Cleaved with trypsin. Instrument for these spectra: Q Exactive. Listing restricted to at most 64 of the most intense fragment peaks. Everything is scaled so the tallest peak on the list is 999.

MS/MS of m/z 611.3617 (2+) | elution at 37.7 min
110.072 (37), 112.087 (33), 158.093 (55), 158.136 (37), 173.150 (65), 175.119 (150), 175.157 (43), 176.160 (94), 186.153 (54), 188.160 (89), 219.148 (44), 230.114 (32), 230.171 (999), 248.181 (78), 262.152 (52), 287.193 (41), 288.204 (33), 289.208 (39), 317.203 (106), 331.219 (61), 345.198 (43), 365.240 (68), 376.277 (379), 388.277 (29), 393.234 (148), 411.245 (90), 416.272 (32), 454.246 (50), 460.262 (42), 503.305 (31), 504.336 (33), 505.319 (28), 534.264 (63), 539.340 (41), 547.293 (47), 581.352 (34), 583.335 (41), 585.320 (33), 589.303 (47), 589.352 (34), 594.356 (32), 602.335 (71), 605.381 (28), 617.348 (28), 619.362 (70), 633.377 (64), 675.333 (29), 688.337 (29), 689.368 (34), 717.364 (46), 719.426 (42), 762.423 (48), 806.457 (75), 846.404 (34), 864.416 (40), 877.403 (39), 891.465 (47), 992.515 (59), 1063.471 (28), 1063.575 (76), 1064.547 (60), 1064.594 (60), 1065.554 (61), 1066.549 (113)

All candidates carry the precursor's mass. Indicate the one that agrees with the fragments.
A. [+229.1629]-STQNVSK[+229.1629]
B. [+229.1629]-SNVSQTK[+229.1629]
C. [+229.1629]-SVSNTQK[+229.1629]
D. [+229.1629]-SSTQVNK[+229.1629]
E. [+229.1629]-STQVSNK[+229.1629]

Selected: C, [+229.1629]-SVSNTQK[+229.1629]. Count the b and y ions that match: 2 for A, 4 for B, 9 for C, 2 for D and 2 for E.

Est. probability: 0.99
Assignments: {"tag ion": 230.17, "a1": 289.21, "b1": 317.20, "y1": 376.28, "a2": 388.28, "b2": 416.27, "b3": 503.31, "y2": 504.34, "a4": 589.35, "y3": 605.38, "b4": 617.35, "y4": 719.43, "y5": 806.46}